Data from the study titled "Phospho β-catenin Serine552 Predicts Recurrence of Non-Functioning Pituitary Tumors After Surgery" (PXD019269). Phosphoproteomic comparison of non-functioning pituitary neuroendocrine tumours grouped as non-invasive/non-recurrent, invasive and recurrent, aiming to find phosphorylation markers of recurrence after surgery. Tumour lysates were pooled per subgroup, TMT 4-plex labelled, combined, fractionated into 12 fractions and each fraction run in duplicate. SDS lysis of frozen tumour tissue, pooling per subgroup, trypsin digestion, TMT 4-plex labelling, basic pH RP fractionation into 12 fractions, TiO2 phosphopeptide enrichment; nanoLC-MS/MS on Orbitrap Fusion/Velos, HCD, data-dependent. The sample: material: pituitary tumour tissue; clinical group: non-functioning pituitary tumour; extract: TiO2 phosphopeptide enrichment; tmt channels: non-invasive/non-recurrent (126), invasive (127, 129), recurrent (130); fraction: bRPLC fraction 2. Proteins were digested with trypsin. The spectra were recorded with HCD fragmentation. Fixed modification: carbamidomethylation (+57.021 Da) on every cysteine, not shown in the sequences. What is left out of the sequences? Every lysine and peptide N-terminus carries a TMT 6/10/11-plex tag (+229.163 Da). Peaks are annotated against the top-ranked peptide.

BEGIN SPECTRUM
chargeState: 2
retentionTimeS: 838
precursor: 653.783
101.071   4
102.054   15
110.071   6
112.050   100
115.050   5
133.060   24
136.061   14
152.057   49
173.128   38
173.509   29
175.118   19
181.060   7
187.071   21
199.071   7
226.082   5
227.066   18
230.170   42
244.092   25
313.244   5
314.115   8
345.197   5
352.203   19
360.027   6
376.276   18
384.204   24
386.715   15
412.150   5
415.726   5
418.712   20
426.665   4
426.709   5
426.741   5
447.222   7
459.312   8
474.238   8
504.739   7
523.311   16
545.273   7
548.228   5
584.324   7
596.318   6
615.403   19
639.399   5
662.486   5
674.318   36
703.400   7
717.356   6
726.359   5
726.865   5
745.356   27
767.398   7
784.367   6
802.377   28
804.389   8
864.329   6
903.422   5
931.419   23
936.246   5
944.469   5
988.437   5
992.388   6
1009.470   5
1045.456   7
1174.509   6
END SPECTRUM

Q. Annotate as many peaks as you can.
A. 102.054 [Imm-E], 115.050 [y1-H2O], 133.060 [y1], 230.170 [intact tag], 244.092 [y2-H2O], 345.197 [b1], 474.238 [b2], 545.273 [b3], 674.318 [b4], 717.356 [a5], 745.356 [b5], 784.367 [b6-H2O], 802.377 [b6], 903.422 [a7], 931.419 [b7], 988.437 [b8], 1045.456 [b9], 1174.509 [b10]

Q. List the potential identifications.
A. DEAEAGEGGEN (confident, 99%)

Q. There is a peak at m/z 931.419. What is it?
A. The identity of the m/z 931.419 peak is b7: the first 7 residues (DEAEAGE), charge 1+.

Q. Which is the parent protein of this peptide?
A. 14-3-3 protein zeta/delta (YWHAZ, P63104), residues 235 to 245.

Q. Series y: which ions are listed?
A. y1.